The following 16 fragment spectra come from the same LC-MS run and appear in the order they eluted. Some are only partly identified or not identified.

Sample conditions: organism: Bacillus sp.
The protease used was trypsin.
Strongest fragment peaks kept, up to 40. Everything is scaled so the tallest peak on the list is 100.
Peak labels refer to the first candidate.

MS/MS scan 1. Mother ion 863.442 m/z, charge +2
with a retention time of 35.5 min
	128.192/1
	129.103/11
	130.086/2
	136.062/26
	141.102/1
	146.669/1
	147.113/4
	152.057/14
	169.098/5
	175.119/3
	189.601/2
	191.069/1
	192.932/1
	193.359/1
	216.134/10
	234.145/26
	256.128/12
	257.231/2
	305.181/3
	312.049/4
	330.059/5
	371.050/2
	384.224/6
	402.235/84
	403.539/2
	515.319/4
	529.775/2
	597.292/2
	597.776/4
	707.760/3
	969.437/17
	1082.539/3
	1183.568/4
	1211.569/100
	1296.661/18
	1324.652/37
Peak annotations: y(1) 147.11 | y(2) 234.15 | y(3) 305.18 | y(4) 402.24 | y(5) 515.32 | b(9) 969.44 | b(11) 1211.57 | b(12) 1324.65 | y(1)-H2O 129.10 | y(1)-NH3 130.09 | y(2)-H2O 216.13 | y(4)-H2O 384.22 | b(11)-NH3^2+ 597.78 | a(11) 1183.57 | a(12) 1296.66 | int(PA-CO) 141.10 | int(PA) 169.10 | int(PAS) 256.13
Candidate peptides:
* GRNPQTGEEIEIPASK (90%)
Elemental formula: C72H120N22O27; Matched intensity: 82%; Bonds covered: 6 of 15; Order not fixed by the main ion series: G1-E9, I10-E11

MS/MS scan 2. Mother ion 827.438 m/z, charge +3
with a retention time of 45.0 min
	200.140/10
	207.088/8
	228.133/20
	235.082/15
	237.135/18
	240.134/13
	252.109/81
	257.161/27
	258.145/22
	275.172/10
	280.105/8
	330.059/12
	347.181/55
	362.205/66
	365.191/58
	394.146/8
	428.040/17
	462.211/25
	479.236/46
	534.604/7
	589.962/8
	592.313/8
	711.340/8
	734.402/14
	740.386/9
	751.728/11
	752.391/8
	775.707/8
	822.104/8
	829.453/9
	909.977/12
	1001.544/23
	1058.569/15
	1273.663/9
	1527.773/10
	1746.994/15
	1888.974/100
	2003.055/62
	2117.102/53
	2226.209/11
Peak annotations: y(2) 275.17 | y(3) 362.21 | y(18) 1888.97 | y(19)^2+ 1001.54 | y(20)^2+ 1058.57 | y(21)^3+ 751.73 | b(2) 228.13 | b(3) 365.19 | b(4) 479.24 | b(5) 592.31 | b(7) 734.40 | y(2)-H2O 257.16 | y(2)-NH3 258.15 | b(3)-H2O 347.18 | b(4)-NH3 462.21 | b(8)-H2O 829.45 | a(2) 200.14 | int(NH) 252.11
Candidate peptides:
* INHNIAALNTLNRLSSNNSASQK (90%)
Elemental formula: C102H174N36O36; Matched intensity: 65%; Bonds covered: 7 of 22; Order not fixed by the main ion series: I1-N2, L8-A20, Q22-K23

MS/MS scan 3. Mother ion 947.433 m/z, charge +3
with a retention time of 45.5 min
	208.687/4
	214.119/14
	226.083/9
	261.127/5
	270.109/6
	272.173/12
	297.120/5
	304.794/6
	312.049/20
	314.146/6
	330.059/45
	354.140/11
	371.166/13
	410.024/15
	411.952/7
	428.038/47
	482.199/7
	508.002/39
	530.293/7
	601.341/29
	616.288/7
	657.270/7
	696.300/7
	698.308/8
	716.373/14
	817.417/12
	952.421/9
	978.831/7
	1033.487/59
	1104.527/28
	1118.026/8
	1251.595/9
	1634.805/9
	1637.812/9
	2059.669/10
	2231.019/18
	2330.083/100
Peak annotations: y(5) 601.34 | y(6) 716.37 | y(7) 817.42 | y(9) 1033.49 | y(10) 1104.53 | y(11) 1251.60 | b(3) 371.17 | b(2)-NH3 226.08 | b(3)-NH3 354.14 | b(4)-NH3 482.20 | b(7)-H2O 696.30 | b(9)-H2O 952.42 | int(GQQ) 314.15
Candidate peptides:
* QNQQSAGQQGQFGTEFASETDAQQVR (90%)
Elemental formula: C116H178N38O46; Matched intensity: 34%; Bonds covered: 7 of 25; Order not fixed by the main ion series: Q1-Q3, Q4-E15, S18-E19, A22-R26

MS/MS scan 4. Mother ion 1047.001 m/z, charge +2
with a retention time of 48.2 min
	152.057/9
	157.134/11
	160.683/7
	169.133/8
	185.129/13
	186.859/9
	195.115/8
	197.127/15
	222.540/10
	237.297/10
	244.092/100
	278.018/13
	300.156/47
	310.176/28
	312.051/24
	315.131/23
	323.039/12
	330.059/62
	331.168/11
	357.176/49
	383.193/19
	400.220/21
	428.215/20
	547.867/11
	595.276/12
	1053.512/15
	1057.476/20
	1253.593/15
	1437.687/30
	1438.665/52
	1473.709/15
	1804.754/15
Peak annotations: y(2) 310.18 | y(5) 595.28 | y(9) 1057.48 | y(11) 1253.59 | y(13) 1437.69 | b(3) 244.09 | b(4) 357.18 | b(5) 428.22 | a(5) 400.22 | int(GEL) 300.16
Candidate peptides:
* GGELALDPSPVYNNANGNYK (90%)
Elemental formula: C91H137N25O32; Matched intensity: 48%; Bonds covered: 8 of 19; Order not fixed by the main ion series: G1-E3, L6-D7, P8-S9, P10-V11, Y12-A15, N16-N18, Y19-K20

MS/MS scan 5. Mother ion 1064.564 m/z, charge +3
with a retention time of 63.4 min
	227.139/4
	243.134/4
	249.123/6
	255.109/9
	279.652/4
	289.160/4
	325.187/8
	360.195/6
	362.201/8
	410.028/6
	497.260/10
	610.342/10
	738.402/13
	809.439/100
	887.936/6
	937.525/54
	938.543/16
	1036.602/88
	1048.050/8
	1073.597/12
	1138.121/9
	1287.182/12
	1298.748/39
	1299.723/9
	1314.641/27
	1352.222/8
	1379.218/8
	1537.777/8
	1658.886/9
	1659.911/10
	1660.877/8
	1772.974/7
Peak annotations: y(3) 289.16 | y(4) 360.20 | y(5) 497.26 | y(6) 610.34 | y(7) 738.40 | y(8) 809.44 | y(9) 937.53 | y(10) 1036.60 | y(12) 1298.75 | y(16) 1658.89 | y(25)^2+ 1287.18 | y(30)-H2O^2+ 1537.78 | int(FT) 249.12
Candidate peptides:
* VAFTAEEAVESAKSLSSSVYVVKAQIHAGGR (90%)
Elemental formula: C140H227N39O46; Matched intensity: 68%; Bonds covered: 11 of 30; Order not fixed by the main ion series: V1-E6, E7-L15, S16-V19, Y20-V21, G29-R31

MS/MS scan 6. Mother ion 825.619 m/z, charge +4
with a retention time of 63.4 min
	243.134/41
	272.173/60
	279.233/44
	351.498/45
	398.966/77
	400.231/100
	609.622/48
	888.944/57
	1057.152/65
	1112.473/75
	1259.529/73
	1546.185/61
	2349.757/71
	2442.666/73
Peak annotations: y(2) 272.17 | y(3) 400.23 | y(8) 1112.47 | y(9) 1259.53 | b(2) 243.13
Candidate peptides:
* EILSDWQTGM(+15.99)HAGGGWNALFWC(+57.02)NHDQPR (60%)
* another sequence or form (40%)

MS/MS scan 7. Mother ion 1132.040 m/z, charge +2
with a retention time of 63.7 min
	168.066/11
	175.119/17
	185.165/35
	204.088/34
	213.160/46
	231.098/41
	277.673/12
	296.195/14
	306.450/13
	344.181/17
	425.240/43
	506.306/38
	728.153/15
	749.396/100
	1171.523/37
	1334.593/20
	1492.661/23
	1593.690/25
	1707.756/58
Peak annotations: y(1) 175.12 | y(4) 506.31 | y(6) 749.40 | y(9) 1171.52 | y(10) 1334.59 | y(12) 1492.66 | y(13) 1593.69 | y(14) 1707.76 | b(2) 213.16 | b(3)-H2O 296.20 | b(4)-H2O 425.24 | a(2) 185.17 | int(TE) 231.10 | int(TEI) 344.18
Candidate peptides:
* LVTEINTGTYC(+57.02)FDNEALFR (99%)
Elemental formula: C100H151N25O33S; Matched intensity: 86%; Bonds covered: 9 of 18; Order not fixed by the main ion series: L1-V2, T3-I5, G8-T9, C11-D13, N14-E15, A16-F18

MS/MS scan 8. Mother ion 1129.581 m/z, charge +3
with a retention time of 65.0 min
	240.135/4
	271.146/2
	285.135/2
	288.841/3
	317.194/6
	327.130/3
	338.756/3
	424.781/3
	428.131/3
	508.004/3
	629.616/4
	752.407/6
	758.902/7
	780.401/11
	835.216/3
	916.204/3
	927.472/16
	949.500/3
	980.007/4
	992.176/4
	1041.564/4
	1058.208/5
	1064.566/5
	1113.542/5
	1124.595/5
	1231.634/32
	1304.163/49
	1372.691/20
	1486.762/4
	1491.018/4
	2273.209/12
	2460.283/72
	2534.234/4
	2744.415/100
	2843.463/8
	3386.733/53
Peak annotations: y(3) 317.19 | y(22) 2460.28 | y(23)^2+ 1304.16 | y(24) 2744.42 | y(24)^2+ 1372.69 | y(25) 2843.46 | y(26)^2+ 1486.76 | b(8) 780.40 | b(9) 927.47 | b(11) 1113.54 | b(3)-NH3 240.14 | a(8) 752.41 | p 3386.73 | int(HF) 285.14
Candidate peptides:
* AKGGTEVHFGEFGIQALEASWITNRQIEAAR (60%)
* another sequence or form (40%)

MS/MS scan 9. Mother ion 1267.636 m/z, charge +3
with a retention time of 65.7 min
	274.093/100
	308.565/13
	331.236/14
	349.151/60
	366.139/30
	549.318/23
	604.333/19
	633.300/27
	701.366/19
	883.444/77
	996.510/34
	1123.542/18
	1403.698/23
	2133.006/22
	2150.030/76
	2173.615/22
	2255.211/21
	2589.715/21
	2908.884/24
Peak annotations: y(3) 331.24 | y(6) 604.33 | b(3) 349.15 | b(7) 633.30 | b(9) 883.44
Candidate peptides:
* GYQVGGAIHIIANNMIGFTTESAESRSTKYASDLAK (60%)
* another sequence or form (40%)

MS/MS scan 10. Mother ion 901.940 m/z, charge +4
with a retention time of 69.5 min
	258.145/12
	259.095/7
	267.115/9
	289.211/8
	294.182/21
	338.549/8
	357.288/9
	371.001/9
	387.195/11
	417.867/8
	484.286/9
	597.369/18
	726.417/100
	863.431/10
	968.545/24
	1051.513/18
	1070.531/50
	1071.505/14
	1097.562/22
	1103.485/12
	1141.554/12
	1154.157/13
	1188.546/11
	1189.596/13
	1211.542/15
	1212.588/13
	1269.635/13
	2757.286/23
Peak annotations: y(2) 294.18 | y(9) 1070.53 | y(10) 1141.55 | b(4) 484.29 | b(5) 597.37 | b(6) 726.42 | b(8) 968.55 | int(EE) 259.10
Candidate peptides:
* RDIVLELEEMGFEIEASHHEVAPGQHEIDFK (60%)
* another sequence or form (40%)

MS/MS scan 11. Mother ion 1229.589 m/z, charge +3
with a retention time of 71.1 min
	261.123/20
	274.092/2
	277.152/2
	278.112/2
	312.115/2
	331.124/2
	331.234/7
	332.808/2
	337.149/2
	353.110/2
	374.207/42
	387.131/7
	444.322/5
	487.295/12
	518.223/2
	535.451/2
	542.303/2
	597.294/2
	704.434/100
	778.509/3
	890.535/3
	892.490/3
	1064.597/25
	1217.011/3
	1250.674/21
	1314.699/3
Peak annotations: y(3) 331.23 | y(4) 444.32 | y(6) 704.43 | y(8) 890.54 | y(10) 1064.60 | y(11) 1250.67 | b(2) 278.11 | b(5)-NH3 518.22 | int(PY) 261.12 | int(SNE) 331.12 | int(PYL) 374.21
Candidate peptides:
* YNGSLITAAYSSSNGGYTEASNEVWSSSVPYLIAK (60%)
* another sequence or form (40%)

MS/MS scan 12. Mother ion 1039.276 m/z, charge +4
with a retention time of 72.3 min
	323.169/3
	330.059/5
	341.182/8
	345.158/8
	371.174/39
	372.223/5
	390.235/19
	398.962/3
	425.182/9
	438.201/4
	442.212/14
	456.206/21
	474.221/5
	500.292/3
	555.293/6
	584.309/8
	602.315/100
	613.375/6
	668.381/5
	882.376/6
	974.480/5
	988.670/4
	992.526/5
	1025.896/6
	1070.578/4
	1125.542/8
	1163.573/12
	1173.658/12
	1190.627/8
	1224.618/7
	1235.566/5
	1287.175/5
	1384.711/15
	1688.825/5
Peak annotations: y(3) 390.24 | y(5) 602.32 | b(3) 371.17 | b(5) 555.29 | b(6) 668.38 | y(3)-H2O 372.22 | y(5)-H2O 584.31 | int(PDK) 341.18 | int(C(+57.02)IA) 345.16 | int(PC(+57.02)IA) 442.21 | int(DPDK) 456.21
Candidate peptides:
* LPC(+57.02)IALLEGEEYGHYITIYEIRNNYLLVSDPDKDK (60%)
* another sequence or form (40%)

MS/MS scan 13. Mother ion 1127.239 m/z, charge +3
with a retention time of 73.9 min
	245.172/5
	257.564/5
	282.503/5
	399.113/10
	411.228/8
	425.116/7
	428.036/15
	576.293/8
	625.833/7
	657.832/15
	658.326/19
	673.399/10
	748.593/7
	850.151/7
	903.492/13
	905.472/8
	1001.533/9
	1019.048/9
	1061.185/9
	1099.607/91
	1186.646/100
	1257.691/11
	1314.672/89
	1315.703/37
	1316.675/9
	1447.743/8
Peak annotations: y(6) 673.40 | y(8) 903.49 | y(10) 1099.61 | y(11) 1186.65 | y(12) 1257.69 | b(10)^2+ 576.29 | b(11) 1314.67 | b(11)^2+ 657.83
Candidate peptides:
* AVLLIHDM(+15.99)QNYFVDAFTAGASPVTELSANIR (60%)
* another sequence or form (40%)

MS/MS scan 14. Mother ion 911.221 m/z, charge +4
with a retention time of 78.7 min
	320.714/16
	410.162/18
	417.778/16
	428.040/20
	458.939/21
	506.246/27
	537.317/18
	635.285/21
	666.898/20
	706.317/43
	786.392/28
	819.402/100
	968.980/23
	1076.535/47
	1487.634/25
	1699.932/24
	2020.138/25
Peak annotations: y(4) 506.25 | y(5) 635.29 | y(6) 706.32 | y(7) 819.40 | y(10) 1076.54
Candidate peptides:
* EISKPIEGKESIAQVAAISAADEEVGSLIAEAMER (45%)
* EVSKPIEGKESIAQIAAISAADEEVGSLIAEAMER (15%)
* another sequence or form (40%)

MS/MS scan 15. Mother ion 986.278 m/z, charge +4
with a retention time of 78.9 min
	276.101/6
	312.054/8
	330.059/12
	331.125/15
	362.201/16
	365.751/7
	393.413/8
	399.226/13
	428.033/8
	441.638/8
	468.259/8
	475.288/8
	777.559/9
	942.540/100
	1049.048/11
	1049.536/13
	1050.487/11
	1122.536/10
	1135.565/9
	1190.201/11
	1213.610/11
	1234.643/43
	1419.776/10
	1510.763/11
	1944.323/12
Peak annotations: y(4) 362.20 | y(5) 475.29 | y(9) 942.54 | y(11) 1234.64 | b(3) 331.13 | b(20)^2+ 1049.05 | int(DLVA) 399.23 | int(PIWA) 468.26
Candidate peptides:
* TNDLVADQVKKGLAGLSEEQVAASVIAYEPIWAIGTGK (60%)
* another sequence or form (40%)

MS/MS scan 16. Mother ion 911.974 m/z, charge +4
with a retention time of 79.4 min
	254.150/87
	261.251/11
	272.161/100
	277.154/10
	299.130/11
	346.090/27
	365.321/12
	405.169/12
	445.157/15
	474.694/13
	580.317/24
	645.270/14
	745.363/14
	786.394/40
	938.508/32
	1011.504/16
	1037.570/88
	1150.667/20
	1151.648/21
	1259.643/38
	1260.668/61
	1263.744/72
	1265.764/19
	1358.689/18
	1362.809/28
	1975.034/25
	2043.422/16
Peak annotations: y(5) 580.32 | y(8) 938.51 | y(9) 1037.57 | y(10) 1150.67 | y(11) 1263.74 | y(12) 1362.81 | b(3) 272.16 | b(3)-H2O 254.15 | b(10)-H2O 1011.50 | int(DDD) 346.09 | int(DDDV) 445.16
Candidate peptides:
* GITLTDDDVVVGMEILEEESHVLIVTEKGYGKR (60%)
* another sequence or form (40%)